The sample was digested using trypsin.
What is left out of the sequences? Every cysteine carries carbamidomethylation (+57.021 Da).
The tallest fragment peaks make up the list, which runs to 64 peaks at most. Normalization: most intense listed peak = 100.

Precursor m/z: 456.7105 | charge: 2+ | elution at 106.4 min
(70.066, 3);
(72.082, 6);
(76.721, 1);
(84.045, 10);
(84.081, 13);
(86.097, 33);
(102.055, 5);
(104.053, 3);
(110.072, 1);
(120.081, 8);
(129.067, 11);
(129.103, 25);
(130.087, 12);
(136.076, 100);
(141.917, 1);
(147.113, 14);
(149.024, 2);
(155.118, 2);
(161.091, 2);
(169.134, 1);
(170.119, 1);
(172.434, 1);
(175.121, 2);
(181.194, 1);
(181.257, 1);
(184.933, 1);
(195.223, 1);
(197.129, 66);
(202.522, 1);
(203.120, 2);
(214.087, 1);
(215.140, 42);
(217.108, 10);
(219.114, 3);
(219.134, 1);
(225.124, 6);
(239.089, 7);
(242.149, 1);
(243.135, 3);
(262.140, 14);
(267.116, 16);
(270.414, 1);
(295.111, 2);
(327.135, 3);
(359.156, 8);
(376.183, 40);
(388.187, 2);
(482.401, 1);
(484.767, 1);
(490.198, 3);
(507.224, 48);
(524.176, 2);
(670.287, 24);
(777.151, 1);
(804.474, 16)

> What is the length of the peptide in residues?
The peptide is 7 residues long.

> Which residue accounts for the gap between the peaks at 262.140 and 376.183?
Gap 114.043: asparagine (N), residue mass 114.043.

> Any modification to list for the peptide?
None to report.

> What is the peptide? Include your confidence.
EIYMNDK, probability 99%

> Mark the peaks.
84.045 [imm. E-H2O]; 84.081 [imm. K-NH3]; 86.097 [imm. L/I]; 102.055 [a1+]; 104.053 [imm. M]; 129.103 [y1-H2O+]; 130.087 [y1-NH3+]; 136.076 [imm. Y]; 147.113 [y1+]; 215.140 [a2+]; 225.124 [b2-H2O+]; 243.135 [b2+]; 262.140 [y2+]; 267.116 [internal YM-CO]; 295.111 [internal YM]; 327.135 [y5-NH3++]; 359.156 [y3-NH3+]; 376.183 [y3+]; 388.187 [b3-H2O+]; 490.198 [y4-NH3+]; 507.224 [y4+]; 670.287 [y5+]